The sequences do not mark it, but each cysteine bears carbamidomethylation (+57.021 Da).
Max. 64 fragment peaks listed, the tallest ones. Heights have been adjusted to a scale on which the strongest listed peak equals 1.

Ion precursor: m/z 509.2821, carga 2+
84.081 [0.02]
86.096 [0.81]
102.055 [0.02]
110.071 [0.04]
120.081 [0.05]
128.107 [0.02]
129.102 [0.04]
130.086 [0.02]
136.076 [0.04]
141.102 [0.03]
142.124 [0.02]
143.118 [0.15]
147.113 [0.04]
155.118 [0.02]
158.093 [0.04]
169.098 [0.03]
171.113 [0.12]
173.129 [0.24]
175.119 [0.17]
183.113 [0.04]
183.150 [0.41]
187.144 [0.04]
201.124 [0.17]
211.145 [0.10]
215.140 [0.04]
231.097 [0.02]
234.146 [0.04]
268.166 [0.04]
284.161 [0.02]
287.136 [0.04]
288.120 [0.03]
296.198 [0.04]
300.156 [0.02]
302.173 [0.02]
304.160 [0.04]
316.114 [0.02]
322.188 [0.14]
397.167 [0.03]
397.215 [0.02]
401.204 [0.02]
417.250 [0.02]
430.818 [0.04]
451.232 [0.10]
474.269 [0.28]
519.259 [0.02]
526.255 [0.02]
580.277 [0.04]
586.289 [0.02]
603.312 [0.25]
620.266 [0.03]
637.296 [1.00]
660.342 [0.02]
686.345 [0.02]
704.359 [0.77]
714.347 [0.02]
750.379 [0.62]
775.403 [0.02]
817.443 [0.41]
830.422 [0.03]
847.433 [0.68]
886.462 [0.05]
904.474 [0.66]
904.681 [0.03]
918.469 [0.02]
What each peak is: y1 = 175.119, y2 = 304.160, y3 = 417.250, y4 = 474.269, y5 = 603.312, y6 = 704.359, y7 = 817.443, y8 = 904.474, b2 = 201.124, y1-NH3 = 158.093, y2-NH3 = 287.136, y5-NH3 = 586.289, y6-H2O = 686.345, y8-H2O = 886.462, b2-H2O = 183.113, b3-H2O = 296.198, a2 = 173.129, internal GI-CO = 143.118, internal GI = 171.113, internal IT-CO = 187.144, internal IT = 215.140, internal TE = 231.097, internal SIT-H2O = 284.161, internal TEG = 288.120, internal EGI = 300.156, internal SIT = 302.173, internal ITEG = 401.204, imm(L/I) = 86.096, imm(E) = 102.055
Leading candidate: ISITEGIER (confidence 0.99)
Modified residues: none; Precursor mass error: -0.6 ppm; Share of listed intensity explained: 54%; Bond coverage: 8 of 8; Protein: Desmoplakin (DSP, P15924); Position in protein: 2631-2639

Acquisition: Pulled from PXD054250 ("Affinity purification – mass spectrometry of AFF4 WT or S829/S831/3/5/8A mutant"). The material is from Homo sapiens. The sample: strain: HEK293T; material: cells; treatment: insulin; dose: 100 nM; time: 30 min; extract: anti-FLAG immunoprecipitation. Protease used: trypsin. The mass spectrometer used for acquisition was Orbitrap Fusion Lumos. Multiply charged fragments may be listed at their singly charged m/z, since the data were charge-deconvoluted.